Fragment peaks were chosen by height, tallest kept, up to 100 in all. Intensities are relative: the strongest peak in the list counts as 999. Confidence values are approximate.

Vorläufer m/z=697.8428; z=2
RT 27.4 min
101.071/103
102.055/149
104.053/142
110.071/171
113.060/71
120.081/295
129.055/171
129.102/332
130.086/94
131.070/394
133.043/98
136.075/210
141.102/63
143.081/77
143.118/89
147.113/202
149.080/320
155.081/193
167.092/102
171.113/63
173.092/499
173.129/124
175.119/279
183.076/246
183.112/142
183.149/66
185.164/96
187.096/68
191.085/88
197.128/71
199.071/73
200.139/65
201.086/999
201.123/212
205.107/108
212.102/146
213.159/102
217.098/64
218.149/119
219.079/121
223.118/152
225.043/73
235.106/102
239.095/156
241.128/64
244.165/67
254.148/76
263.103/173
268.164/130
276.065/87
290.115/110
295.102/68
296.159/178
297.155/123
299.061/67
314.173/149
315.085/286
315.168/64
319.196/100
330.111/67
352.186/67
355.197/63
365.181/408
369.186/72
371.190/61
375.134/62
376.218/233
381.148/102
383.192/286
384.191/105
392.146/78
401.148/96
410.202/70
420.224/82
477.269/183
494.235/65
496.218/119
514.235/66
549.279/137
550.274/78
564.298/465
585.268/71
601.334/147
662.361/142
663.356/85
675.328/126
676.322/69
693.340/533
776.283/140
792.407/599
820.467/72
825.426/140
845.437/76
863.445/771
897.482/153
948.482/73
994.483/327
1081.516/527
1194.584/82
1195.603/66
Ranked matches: {"EALSMAVESTGTAK": "99%"}
Molecular formula: C57H99N15O23S | Monoisotopic mass: 1393.6759 Da | Error: -3.5 ppm | Cleavages seen: 12 of 13 | Protein: Major vault protein (MVP, Q14764) | Species: Homo sapiens | Neutral mass: 1393.671 Da
Peak labels: [(147.113, "y1"), (218.149, "y2"), (319.196, "y3"), (376.218, "y4"), (477.269, "y5"), (564.298, "y6"), (693.340, "y7"), (792.407, "y8"), (863.445, "y9"), (994.483, "y10"), (1081.516, "y11"), (201.086, "b2"), (314.173, "b3"), (129.102, "y1-H2O"), (130.086, "y1-NH3"), (200.139, "y2-H2O"), (201.123, "y2-NH3"), (675.328, "y7-H2O"), (845.437, "y9-H2O"), (183.076, "b2-H2O"), (296.159, "b3-H2O"), (383.192, "b4-H2O"), (514.235, "b5-H2O"), (585.268, "b6-H2O"), (102.055, "a1"), (173.092, "a2"), (143.118, "int. AV-CO"), (171.113, "int. AV"), (191.085, "int. SM-CO"), (219.079, "int. SM"), (290.115, "int. SMA"), (104.053, "immonium M")]

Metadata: Sample from Homo sapiens. Experimental condition: run type: fraction series; strain: MHCC97H; material: cells; health: hepatocellular carcinoma; method: Q Exactive, data-dependent LC-MS/MS. Ion dissociation was performed by HCD.